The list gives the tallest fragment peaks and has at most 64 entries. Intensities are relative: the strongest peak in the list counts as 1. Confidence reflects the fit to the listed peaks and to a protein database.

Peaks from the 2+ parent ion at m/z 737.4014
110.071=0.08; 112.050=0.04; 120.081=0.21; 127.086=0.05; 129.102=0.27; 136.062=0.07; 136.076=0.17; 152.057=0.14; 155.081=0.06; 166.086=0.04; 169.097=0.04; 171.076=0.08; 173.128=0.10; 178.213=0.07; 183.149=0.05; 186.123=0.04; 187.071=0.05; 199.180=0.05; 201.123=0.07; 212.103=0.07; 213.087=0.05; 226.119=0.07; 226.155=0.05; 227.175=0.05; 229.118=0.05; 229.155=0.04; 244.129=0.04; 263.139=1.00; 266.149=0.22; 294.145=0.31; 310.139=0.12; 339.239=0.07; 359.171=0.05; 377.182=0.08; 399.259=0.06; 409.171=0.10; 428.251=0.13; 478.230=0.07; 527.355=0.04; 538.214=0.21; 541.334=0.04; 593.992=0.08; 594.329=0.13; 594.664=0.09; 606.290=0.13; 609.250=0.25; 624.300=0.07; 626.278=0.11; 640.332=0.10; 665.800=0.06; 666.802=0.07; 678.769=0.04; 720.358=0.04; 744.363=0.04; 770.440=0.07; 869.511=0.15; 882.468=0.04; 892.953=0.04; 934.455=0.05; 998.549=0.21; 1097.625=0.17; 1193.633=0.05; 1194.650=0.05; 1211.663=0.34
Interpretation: LKIDATQVEVNPF
P(correct): 99%
Competing matches: none
Mods: none | Chemical formula: C67H108N16O21 | Monoisotopic mass: 1472.7875 Da | Share of listed intensity explained: 35% | Bond coverage: 7 of 12 | Protein's organism: Homo sapiens | Precursor neutral mass: 1472.788 Da
Assignments: 120.08 imm(F), 166.09 y1, 263.14 y2, 359.17 y3-18, 377.18 y3, 428.25 int. KIDA, 541.33 b5, 770.44 b7, 869.51 b8, 998.55 b9, 1097.63 b10, 1211.66 b11

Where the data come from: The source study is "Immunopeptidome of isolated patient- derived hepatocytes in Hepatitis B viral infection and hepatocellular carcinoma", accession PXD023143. Organism(s): Homo sapiens. Recorded for this sample: extract: HLA-I bound peptides (immunoprecipitation). No protease step here; the peptides were measured undigested. Instrument: Orbitrap Fusion Lumos; fragmentation: HCD.